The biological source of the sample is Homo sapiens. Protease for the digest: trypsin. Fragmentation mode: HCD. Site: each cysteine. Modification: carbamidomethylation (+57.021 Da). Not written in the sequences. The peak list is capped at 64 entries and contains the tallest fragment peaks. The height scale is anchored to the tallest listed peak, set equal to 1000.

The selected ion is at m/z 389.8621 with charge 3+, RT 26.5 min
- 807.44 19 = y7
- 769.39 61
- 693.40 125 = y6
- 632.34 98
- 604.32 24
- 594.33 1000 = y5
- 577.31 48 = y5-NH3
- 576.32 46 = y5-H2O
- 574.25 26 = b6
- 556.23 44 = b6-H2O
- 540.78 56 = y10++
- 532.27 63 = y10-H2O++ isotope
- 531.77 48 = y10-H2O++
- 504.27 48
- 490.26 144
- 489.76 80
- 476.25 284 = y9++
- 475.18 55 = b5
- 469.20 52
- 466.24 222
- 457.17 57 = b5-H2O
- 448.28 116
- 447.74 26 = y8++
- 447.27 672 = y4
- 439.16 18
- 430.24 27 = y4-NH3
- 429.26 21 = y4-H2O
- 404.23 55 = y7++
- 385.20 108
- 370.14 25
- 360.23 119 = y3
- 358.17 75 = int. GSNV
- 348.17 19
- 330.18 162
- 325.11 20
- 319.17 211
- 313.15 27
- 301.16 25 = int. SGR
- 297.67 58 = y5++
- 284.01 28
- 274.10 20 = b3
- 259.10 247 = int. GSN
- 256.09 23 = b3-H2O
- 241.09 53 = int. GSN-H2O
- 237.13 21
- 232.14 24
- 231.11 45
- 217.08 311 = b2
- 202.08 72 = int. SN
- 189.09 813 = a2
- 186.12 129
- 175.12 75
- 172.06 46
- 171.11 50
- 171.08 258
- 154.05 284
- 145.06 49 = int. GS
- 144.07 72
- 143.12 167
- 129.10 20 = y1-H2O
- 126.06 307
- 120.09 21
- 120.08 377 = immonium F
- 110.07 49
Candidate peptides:
#1 SEGSNVFSGRK (confidence 99%)
Precursor mass error: -3.0 ppm
Backbone bonds with an ion: 8 of 10
Observed mass: 1166.564 Da